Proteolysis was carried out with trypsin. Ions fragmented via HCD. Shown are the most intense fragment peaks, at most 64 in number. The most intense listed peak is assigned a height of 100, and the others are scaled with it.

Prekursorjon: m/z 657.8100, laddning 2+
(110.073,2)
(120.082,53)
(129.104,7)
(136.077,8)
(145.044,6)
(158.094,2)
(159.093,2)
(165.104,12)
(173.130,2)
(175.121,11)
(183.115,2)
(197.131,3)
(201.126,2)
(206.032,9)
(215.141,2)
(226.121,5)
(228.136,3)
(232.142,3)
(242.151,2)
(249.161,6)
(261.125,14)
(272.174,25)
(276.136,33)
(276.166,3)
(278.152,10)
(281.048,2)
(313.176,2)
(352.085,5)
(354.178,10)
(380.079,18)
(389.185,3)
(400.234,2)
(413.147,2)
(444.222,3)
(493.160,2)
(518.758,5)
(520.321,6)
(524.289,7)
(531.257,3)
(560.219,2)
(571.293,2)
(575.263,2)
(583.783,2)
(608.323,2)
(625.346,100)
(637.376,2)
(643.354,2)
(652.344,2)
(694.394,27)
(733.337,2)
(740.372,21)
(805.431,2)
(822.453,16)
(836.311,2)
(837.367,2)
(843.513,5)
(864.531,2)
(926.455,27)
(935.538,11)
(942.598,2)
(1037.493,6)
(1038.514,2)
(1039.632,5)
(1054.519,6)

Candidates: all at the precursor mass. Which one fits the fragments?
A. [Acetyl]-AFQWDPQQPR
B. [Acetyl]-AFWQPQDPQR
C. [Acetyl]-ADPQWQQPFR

Pick A, [Acetyl]-AFQWDPQQPR. The b and y ion matches total 11 for A, 6 for B and 1 for C.

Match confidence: very likely
Matched peaks:
120.082  immonium F
158.094  y1-NH3
159.093  immonium W
175.121  y1
226.121  int. PQ
261.125  b2
272.174  y2
276.136  int. FQ
313.176  y5^2
354.178  int. PQQ
389.185  b3
400.234  y3
518.758  y8-H2O^2
575.263  b4
608.323  y5-NH3
625.346  y5
740.372  y6
926.455  y7
1037.493  y8-NH3
1054.519  y8